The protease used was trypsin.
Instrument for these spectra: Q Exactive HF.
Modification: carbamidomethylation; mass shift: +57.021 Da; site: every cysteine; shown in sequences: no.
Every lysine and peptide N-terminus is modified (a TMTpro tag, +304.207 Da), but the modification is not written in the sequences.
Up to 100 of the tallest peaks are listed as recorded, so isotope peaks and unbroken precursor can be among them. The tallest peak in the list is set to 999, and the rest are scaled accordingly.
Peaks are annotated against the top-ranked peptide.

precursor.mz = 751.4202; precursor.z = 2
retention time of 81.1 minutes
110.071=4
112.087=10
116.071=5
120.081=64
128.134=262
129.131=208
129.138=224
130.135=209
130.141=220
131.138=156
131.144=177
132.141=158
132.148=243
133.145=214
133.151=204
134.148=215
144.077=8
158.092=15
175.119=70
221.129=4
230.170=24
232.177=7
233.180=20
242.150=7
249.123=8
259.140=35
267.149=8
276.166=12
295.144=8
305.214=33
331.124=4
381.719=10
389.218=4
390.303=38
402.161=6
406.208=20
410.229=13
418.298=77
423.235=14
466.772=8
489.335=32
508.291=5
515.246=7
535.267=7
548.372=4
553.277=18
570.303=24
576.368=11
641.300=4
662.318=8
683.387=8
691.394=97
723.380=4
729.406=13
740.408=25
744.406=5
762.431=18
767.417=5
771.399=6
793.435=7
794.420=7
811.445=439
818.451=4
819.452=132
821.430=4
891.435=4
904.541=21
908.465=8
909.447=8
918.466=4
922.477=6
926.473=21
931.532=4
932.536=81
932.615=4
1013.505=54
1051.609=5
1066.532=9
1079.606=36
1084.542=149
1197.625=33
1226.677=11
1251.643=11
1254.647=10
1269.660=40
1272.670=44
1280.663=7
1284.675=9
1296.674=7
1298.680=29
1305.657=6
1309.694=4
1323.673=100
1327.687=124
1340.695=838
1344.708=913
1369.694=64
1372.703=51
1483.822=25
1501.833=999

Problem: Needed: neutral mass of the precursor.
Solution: From (m/z − 1.00728) × 2 we get 1500.826 Da.

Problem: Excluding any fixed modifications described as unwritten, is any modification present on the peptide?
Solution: No modifications to list.

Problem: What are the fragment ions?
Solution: {"112.087": "Imm-R-NH3", "120.081": "Imm-F", "128.134": "reporter", "129.131": "reporter", "129.138": "reporter", "130.135": "reporter", "130.141": "reporter", "131.138": "reporter", "131.144": "reporter", "132.141": "reporter", "132.148": "reporter", "133.145": "reporter", "133.151": "reporter", "134.148": "reporter", "158.092": "y1-NH3", "175.119": "y1", "242.150": "int AGI", "259.140": "y2-NH3", "276.166": "y2", "305.214": "cleaved tag", "331.124": "int SDAG", "389.218": "int AGIF", "390.303": "a1", "406.208": "y3-NH3", "418.298": "b1", "423.235": "y3", "489.335": "b2", "548.372": "a3", "553.277": "y4-NH3", "570.303": "y4", "576.368": "b3", "683.387": "y5", "691.394": "b4", "723.380": "y6-NH3", "740.408": "y6", "762.431": "b5", "793.435": "y7-H2O", "794.420": "y7-NH3", "811.445": "y7", "819.452": "b6", "904.541": "a7", "908.465": "y8-H2O", "909.447": "y8-NH3", "926.473": "y8", "932.536": "b7", "1013.505": "y9", "1051.609": "a8", "1066.532": "y10-H2O", "1079.606": "b8", "1084.542": "y10", "1226.677": "b9", "1501.833": "parent"}

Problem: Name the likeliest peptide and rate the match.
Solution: LASDAGIFFTR, very high, 99%

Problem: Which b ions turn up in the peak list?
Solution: b1, b2, b3, b4, b5, b6, b7, b8 and b9.

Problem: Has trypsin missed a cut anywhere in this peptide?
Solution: None present.

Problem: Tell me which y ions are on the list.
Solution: y1, y2, y3, y4, y5, y6, y7, y8, y9 and y10.

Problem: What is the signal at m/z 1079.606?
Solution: m/z 1079.606 is labelled b8, which refers to the first 8 residues (LASDAGIF), charge 1+.